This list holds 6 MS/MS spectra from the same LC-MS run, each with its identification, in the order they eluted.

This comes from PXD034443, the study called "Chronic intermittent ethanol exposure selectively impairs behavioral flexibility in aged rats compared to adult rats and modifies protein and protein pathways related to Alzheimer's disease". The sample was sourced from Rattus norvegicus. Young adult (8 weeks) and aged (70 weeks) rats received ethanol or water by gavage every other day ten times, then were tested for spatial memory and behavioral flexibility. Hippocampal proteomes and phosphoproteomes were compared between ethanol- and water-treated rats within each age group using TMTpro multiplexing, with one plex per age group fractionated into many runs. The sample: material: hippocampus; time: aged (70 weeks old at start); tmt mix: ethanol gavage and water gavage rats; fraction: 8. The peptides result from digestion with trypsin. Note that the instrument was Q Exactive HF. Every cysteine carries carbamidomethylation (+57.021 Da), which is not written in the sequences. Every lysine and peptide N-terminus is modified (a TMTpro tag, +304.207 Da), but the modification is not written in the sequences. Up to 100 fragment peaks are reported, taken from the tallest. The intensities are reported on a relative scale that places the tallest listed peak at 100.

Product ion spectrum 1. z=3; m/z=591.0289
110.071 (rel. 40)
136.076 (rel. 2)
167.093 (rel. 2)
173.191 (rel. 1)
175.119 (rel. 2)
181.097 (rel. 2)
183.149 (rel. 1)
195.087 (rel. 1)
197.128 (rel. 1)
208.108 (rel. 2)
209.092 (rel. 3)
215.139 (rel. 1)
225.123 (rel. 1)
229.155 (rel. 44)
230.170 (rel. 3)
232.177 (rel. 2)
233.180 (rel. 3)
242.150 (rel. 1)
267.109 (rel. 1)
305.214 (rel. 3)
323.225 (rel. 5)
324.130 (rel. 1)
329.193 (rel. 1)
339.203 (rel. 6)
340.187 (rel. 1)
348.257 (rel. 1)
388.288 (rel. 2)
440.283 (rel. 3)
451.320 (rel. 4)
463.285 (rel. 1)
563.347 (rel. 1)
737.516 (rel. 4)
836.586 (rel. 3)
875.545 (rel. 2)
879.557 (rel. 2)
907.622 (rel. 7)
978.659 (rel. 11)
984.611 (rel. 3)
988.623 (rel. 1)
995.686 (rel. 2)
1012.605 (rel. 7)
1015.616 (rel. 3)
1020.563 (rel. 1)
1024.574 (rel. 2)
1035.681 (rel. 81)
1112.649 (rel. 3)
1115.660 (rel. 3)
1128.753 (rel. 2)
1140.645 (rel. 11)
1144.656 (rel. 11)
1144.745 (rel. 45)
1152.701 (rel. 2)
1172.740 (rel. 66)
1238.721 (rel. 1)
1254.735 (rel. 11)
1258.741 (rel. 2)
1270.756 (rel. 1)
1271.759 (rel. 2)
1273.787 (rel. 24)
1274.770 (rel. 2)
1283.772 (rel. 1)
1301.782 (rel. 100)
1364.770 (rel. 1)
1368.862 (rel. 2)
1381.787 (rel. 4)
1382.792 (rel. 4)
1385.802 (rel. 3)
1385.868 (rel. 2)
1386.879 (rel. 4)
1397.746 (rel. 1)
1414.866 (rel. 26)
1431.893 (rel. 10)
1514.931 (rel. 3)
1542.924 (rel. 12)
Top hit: KVAAGHELQPL
Probability: 0.99
Neutral mass: 1770.065 Da | Termini: one end was not made by the enzyme
Annotated peaks: b(7) 1301.78, b(5) 1035.68, b(6) 1172.74, a(6) 1144.75, y(2) 229.16, Imm-H 110.07, b(8) 1414.87, a(7) 1273.79, b(9) 1542.92, b(4) 978.66, b(3) 907.62, y(3)-H2O 339.20, a(8) 1386.88, b(1) 737.52, a(9) 1514.93, b(2) 836.59, tag ion 305.21, int(GH-CO) 167.09, y(3)-NH3 340.19, int(GHE) 324.13, b(7)-H2O 1283.77, int(LQ) 242.15, int(GH) 195.09, int(HE) 267.11

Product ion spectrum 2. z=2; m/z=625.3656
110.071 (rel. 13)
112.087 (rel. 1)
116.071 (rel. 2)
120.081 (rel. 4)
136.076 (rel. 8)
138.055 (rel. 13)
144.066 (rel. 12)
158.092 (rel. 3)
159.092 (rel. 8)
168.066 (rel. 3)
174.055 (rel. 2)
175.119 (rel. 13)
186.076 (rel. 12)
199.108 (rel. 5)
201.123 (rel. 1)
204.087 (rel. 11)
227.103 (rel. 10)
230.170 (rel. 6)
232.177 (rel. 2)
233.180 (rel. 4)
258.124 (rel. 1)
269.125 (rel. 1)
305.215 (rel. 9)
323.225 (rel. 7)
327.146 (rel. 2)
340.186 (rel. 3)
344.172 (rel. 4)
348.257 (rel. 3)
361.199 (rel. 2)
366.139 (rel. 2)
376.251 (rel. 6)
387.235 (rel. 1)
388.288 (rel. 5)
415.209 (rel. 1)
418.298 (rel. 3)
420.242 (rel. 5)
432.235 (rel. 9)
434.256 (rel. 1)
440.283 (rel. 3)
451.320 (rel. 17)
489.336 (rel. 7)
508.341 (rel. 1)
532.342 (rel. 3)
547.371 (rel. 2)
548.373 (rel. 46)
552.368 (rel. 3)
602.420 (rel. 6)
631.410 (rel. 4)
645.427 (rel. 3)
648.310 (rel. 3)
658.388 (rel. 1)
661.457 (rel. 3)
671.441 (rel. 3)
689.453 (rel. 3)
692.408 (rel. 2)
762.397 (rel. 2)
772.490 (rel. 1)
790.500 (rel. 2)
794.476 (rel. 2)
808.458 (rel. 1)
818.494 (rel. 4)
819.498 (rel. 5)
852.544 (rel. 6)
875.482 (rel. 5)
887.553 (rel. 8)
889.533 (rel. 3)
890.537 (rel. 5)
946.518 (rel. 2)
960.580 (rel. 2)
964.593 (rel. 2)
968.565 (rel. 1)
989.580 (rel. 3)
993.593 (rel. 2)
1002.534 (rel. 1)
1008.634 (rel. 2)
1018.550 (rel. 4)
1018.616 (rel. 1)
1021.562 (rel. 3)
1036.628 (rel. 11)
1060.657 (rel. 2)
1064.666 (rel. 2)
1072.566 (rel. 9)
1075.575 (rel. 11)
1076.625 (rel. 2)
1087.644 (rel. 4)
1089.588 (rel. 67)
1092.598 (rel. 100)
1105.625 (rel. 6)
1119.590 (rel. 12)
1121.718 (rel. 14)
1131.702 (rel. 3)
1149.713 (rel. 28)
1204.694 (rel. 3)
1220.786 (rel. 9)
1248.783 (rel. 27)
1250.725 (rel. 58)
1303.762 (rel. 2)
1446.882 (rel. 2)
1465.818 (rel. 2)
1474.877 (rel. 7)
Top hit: AIISEAWR
Probability: 0.90
Neutral mass: 1248.717 Da | Termini: one end was not made by the enzyme
Annotated peaks: y(1) 175.12, tag ion 305.22, y(3) 432.24, Imm-W 159.09, b(2) 489.34, b(1) 376.25, b(3) 602.42, y(2)-NH3 344.17, b(5) 818.49, a(4) 661.46, a(1) 348.26, b(4) 689.45, b(6) 889.53, b(4)-H2O 671.44, y(5) 648.31, y(1)-NH3 158.09, a(5) 790.50, y(2) 361.20, y(3)-NH3 415.21, Imm-R-NH3 112.09

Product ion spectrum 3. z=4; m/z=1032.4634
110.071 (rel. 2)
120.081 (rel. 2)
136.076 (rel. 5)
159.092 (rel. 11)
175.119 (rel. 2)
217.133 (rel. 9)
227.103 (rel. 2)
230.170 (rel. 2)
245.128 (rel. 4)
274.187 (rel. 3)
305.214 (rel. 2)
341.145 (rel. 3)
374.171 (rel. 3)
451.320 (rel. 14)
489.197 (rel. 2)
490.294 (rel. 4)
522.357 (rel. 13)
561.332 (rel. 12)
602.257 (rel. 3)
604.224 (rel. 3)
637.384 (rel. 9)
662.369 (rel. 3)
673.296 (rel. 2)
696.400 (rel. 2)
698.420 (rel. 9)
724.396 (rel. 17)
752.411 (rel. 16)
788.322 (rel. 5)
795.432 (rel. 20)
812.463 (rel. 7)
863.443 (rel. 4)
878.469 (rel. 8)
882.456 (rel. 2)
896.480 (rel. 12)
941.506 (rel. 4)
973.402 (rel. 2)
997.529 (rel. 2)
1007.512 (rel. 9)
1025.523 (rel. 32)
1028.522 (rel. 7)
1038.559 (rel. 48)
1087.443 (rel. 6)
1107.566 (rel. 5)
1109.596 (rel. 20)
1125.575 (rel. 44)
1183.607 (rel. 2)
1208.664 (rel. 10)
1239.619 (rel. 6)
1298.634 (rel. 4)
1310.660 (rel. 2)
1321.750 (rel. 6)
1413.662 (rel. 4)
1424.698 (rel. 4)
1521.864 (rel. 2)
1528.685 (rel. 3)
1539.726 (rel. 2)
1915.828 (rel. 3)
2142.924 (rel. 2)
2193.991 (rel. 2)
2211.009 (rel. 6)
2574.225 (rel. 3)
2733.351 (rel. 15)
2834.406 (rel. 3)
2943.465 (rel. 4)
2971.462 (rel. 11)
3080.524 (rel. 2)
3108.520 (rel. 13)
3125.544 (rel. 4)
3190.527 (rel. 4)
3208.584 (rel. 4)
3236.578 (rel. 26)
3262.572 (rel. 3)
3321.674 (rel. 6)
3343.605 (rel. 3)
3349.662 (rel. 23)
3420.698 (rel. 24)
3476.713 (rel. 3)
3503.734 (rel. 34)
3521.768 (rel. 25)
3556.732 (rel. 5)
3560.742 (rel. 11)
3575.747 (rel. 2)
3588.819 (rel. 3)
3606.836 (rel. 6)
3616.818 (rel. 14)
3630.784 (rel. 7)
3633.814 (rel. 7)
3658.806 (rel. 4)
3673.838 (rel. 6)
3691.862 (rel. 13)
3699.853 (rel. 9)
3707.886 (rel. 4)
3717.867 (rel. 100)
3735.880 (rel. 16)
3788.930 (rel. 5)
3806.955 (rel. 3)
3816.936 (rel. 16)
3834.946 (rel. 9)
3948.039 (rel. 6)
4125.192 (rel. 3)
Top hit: GQAYATEWSDDESGNPFGGNEAN[Deamidated]GGANPFEDDAK
Probability: 0.85
Next best: something else 0.15
Neutral mass: 4125.824 Da
Annotated peaks: y(7) 1125.58, b(7) 1025.52, b(5) 795.43, b(4) 724.40, y(4) 752.41, y(1) 451.32, y(2) 522.36, b(3) 561.33, b(6) 896.48, Imm-W 159.09, y(3) 637.38, b(7)-H2O 1007.51, b(6)-H2O 878.47, y(6) 1028.52, y(8) 1239.62, Imm-Y 136.08, y(7)-H2O 1107.57, b(2) 490.29, y(5)-H2O 863.44, b(9) 1298.63, y(11) 1424.70, b(10) 1413.66, int(PFE) 374.17, int(PFGGNE) 602.26, int(PFEDD) 604.22, b(15) 1915.83, b(11) 1528.69, Imm-F 120.08, y(12) 1539.73, y(19)-H2O 2193.99, y(9) 1310.66, int(PFED) 489.20, a(4) 696.40, a(7) 997.53, tag ion 305.21, b(17)-NH3 2142.92

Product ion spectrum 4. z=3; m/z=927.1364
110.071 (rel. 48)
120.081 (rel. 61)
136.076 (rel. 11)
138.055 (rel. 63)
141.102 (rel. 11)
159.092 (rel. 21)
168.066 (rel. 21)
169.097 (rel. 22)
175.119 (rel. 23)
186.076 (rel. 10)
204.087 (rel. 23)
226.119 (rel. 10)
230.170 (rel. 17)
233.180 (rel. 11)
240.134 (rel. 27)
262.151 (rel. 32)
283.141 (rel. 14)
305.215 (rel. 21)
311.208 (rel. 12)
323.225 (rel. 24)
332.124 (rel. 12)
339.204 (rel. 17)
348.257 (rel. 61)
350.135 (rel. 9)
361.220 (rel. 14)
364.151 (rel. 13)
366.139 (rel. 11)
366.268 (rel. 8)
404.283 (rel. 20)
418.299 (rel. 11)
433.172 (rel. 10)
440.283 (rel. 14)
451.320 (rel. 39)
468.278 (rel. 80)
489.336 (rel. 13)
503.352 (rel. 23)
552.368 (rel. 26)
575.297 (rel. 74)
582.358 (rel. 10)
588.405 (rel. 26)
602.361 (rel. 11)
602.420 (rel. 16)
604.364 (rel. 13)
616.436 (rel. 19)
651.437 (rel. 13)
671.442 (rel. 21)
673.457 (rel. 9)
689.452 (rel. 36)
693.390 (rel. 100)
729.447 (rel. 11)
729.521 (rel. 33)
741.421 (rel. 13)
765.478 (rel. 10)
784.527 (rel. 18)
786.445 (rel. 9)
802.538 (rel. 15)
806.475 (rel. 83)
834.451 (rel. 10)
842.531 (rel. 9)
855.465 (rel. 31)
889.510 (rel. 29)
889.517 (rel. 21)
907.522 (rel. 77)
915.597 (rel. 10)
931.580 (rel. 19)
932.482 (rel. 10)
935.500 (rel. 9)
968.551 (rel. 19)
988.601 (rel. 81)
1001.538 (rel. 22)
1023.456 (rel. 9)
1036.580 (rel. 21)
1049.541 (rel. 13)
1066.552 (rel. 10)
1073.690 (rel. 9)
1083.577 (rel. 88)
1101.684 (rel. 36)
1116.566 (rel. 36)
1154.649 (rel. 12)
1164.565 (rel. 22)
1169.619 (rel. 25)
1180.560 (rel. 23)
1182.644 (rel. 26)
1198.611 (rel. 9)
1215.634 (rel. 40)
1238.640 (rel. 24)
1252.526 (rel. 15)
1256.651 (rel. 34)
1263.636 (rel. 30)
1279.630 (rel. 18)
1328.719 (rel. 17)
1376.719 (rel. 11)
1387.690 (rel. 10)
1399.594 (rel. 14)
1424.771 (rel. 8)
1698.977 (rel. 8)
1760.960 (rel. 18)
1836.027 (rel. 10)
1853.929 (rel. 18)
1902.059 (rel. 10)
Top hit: YPQITFDSM[Oxidation]IVDNTTMQLVSR
Probability: 0.90
Neutral mass: 2778.387 Da
Annotated peaks: b(3) 693.39, b(4) 806.48, b(1) 468.28, b(5) 907.52, Imm-F 120.08, b(8) 1256.65, y(2) 262.15, y(11) 1263.64, b(5)-H2O 889.51, b(7) 1169.62, b(8)-H2O 1238.64, y(1) 175.12, y(10) 1164.57, tag ion 305.22, b(6)-H2O 1036.58, int(PQI) 339.20, y(3) 361.22, a(1) 440.28, int(TFD) 364.15, y(9) 1049.54, int(FDS-H2O) 332.12, y(12) 1376.72, y(5) 602.36, Imm-Y 136.08, y(7) 834.45, y(8) 935.50, int(FDS) 350.14

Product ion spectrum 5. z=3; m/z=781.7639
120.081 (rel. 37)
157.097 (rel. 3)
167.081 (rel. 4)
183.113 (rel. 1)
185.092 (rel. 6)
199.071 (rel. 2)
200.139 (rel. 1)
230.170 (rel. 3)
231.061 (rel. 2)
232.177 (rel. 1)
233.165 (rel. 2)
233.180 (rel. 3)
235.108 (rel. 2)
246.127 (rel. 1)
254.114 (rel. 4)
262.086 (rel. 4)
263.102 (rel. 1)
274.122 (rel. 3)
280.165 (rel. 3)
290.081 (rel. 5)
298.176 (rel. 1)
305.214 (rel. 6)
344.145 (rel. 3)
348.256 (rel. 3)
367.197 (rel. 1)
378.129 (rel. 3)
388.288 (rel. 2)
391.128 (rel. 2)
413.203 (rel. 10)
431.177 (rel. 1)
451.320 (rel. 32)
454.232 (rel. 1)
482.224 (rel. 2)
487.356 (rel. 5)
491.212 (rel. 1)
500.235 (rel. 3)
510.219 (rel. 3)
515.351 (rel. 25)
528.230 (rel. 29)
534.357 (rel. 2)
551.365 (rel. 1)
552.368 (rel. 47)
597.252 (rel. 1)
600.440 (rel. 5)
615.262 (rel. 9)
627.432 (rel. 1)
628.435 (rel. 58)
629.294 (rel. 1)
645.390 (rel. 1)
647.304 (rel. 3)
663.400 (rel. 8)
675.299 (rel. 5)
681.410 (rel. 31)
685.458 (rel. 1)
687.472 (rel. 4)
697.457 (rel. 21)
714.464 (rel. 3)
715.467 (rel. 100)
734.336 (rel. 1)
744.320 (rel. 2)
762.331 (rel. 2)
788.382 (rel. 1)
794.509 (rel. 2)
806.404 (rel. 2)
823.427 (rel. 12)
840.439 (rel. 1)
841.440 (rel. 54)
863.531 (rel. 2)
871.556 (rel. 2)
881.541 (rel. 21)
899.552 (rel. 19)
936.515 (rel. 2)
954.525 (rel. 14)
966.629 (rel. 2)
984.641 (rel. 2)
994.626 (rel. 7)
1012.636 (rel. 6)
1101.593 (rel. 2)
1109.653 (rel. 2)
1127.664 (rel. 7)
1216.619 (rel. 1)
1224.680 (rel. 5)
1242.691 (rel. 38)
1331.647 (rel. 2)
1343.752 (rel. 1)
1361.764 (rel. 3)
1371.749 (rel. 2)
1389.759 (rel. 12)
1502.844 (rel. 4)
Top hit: PLLSPSIDDFLCETK
Probability: 0.99
Neutral mass: 2342.270 Da
Annotated peaks: b(4) 715.47, b(3) 628.44, y(4) 841.44, y(2) 552.37, b(9) 1242.69, Imm-F 120.08, y(1) 451.32, y(3) 681.41, int(PSIDD) 528.23, b(2) 515.35, b(4)-H2O 697.46, b(6)-H2O 881.54, b(6) 899.55, y(5) 954.53, y(4)-H2O 823.43, b(10) 1389.76, int(PSID) 413.20, y(3)-H2O 663.40, b(7)-H2O 994.63, b(8) 1127.66, tag ion 305.21, b(7) 1012.64, int(SP) 185.09, a(3) 600.44, a(2) 487.36, int(CE) 290.08, int(PSIDDF) 675.30, b(9)-H2O 1224.68, a(4) 687.47, int(CE-CO) 262.09, int(SP-H2O) 167.08, b(11) 1502.84, int(LSP-H2O) 280.17, a(10) 1361.76, int(IDD) 344.15, int(LC) 274.12, int(SP-CO) 157.10, int(DDF) 378.13, a(7) 984.64, int(DF-CO) 235.11, int(CET) 391.13, y(8) 1331.65, y(6) 1101.59, y(2)-H2O 534.36, a(6) 871.56, y(11)-NH3^2 806.40, b(5)-H2O 794.51, b(8)-H2O 1109.65, b(10)-H2O 1371.75, y(5)-H2O 936.52, int(DD) 231.06, int(DF) 263.10, int(IDDF) 491.21, y(7) 1216.62, int(LSP) 298.18, int(SIDD) 431.18, int(LC-CO) 246.13

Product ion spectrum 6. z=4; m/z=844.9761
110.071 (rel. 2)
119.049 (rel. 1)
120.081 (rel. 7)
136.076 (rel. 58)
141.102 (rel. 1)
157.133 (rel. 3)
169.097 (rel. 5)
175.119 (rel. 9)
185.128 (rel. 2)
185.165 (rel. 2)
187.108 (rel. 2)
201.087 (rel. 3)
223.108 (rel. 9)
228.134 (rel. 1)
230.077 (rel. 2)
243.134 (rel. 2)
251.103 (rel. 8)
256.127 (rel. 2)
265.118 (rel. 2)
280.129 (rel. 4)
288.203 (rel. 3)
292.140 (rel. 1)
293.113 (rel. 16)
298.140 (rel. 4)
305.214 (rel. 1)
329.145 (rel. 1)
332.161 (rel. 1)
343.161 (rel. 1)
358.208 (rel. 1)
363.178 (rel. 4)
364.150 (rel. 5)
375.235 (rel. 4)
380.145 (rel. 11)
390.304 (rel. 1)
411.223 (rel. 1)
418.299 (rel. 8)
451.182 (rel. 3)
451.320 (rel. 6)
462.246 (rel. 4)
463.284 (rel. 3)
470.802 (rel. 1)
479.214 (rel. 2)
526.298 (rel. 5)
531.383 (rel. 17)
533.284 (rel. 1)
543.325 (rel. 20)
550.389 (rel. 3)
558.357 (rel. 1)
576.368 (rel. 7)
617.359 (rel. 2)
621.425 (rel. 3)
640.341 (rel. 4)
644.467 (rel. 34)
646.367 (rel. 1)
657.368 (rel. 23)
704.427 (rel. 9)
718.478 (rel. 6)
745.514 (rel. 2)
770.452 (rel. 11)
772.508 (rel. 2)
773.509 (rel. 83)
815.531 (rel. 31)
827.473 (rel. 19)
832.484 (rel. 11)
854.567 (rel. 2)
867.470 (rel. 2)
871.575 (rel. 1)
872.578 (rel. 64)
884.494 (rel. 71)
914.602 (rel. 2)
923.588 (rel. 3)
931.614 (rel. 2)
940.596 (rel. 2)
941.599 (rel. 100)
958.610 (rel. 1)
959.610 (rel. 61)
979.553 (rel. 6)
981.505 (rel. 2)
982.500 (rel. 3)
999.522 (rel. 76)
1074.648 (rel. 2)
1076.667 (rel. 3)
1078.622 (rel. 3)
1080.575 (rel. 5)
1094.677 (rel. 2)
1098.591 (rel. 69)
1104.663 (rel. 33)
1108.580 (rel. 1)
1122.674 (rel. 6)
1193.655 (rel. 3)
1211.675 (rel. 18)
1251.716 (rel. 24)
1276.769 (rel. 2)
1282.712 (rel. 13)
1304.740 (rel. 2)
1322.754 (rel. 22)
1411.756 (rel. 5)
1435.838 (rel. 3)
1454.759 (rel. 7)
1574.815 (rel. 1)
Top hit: GTLQQFVDNFFQSVLAPGHAVPPAVK as its M+1 isotope
Probability: 0.90
Neutral mass: 3375.875 Da (M+1 peak)
Annotated peaks: y(5) 815.53, b(5) 832.48, b(4) 704.43, Imm-F 120.08, b(10) 1454.76, b(3) 576.37, y(4) 718.48, b(6) 979.55, y(1) 451.32, b(8) 1193.66, b(2) 463.28, y(3) 621.43, y(2) 550.39, b(7) 1078.62, y(10) 1276.77, y(6) 914.60, Imm-H 110.07, tag ion 305.21, b(3)-H2O 558.36